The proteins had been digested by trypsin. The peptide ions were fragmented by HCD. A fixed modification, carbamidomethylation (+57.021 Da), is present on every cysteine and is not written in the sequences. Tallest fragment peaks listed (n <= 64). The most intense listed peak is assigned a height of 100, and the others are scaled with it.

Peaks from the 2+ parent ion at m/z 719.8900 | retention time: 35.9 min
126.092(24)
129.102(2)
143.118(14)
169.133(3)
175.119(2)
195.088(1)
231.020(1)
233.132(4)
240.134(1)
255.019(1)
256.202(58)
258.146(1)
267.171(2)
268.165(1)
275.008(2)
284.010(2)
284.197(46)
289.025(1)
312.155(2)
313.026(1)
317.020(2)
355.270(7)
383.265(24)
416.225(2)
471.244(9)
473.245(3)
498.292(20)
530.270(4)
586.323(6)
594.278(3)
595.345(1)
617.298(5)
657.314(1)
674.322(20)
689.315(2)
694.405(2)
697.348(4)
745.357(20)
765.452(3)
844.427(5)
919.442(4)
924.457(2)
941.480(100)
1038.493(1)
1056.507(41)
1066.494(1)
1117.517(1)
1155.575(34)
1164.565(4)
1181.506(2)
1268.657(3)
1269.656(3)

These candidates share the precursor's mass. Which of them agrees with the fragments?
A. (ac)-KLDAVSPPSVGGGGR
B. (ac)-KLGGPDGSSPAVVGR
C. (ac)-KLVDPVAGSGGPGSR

C = (ac)-KLVDPVAGSGGPGSR. Matched b and y ions stand at 4 for A, 4 for B and 18 for C.

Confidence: good
Peak assignments: a1 at 143.12; y1 at 175.12; a2 at 256.20; b2-NH3 at 267.17; int. PVA at 268.17; b2 at 284.20; int. VDP at 312.16; a3 at 355.27; b3 at 383.27; y4 at 416.23; y11++ at 471.24; y5 at 473.25; b4 at 498.29; y6 at 530.27; b5 at 595.35; y7 at 617.30; y8 at 674.32; y9 at 745.36; b7 at 765.45; y10 at 844.43; y11-NH3 at 924.46; y11 at 941.48; y12-H2O at 1038.49; y12 at 1056.51; y13 at 1155.58; y14 at 1268.66; y14 isotope at 1269.66